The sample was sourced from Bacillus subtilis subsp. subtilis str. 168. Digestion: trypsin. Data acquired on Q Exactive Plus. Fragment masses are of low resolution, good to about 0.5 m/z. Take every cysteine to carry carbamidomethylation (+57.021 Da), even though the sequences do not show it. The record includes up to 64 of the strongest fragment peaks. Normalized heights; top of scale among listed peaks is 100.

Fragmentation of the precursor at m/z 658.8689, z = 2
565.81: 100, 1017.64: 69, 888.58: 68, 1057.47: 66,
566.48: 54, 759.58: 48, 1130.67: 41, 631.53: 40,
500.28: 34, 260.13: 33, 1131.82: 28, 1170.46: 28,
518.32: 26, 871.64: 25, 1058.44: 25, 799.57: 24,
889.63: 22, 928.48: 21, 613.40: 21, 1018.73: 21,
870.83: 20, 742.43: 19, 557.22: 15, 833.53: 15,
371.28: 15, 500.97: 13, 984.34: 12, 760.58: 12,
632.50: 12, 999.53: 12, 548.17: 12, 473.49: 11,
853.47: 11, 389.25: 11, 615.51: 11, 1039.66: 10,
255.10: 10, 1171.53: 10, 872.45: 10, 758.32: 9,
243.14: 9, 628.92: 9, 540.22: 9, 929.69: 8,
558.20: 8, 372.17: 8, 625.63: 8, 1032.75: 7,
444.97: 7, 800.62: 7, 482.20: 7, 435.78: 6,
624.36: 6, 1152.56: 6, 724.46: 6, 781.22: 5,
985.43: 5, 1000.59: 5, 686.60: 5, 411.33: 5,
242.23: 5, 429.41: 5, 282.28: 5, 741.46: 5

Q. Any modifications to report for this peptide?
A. No, none.

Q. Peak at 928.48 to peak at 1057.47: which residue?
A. Spacing 128.99 -> glutamate (E), residue mass 129.04.

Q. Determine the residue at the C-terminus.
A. Lysine, K.

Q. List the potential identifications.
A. SVIEEKIEEIK
Confidence: 99%

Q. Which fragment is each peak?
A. y2-H2O = 242.23, y2-NH3 = 243.14, y2 = 260.13, b3-H2O = 282.28, y3-H2O or y6-H2O++ = 371.28, y3 = 389.25, b4-H2O = 411.33, b4 = 429.41, y7-H2O++ = 435.78, y7++ = 444.97, y4-H2O or y8-H2O++ = 500.28, y4 = 518.32, b5-H2O = 540.22, y9++ = 565.81, y5-H2O = 613.40, y10++ = 615.51, y5 = 631.53, y5 M+1 = 632.50, b6 = 686.60, y6-H2O = 741.46, y6-NH3 = 742.43, y6 = 759.58, y6 M+1 = 760.58, b7 = 799.57, b7 M+1 = 800.62, y7 = 888.58, y7 M+1 = 889.63, b8 = 928.48, y8-H2O = 999.53, y8 = 1017.64, y8 M+1 = 1018.73, b9-H2O = 1039.66, b9 = 1057.47, b9 M+1 = 1058.44, y9 = 1130.67, y9 M+1 = 1131.82, b10-H2O = 1152.56

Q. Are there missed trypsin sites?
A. No cut occurred after K6, so the count is 1.

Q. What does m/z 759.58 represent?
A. That's y6 at m/z 759.58, in other words the last 6 residues (KIEEIK), charge 1+.

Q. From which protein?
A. DNA topoisomerase 4 subunit A (parC, Q45066), residues 483 to 493.

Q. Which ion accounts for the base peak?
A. The signal at m/z 565.81 corresponds to y9++, namely the last 9 residues (IEEKIEEIK), charge 2+.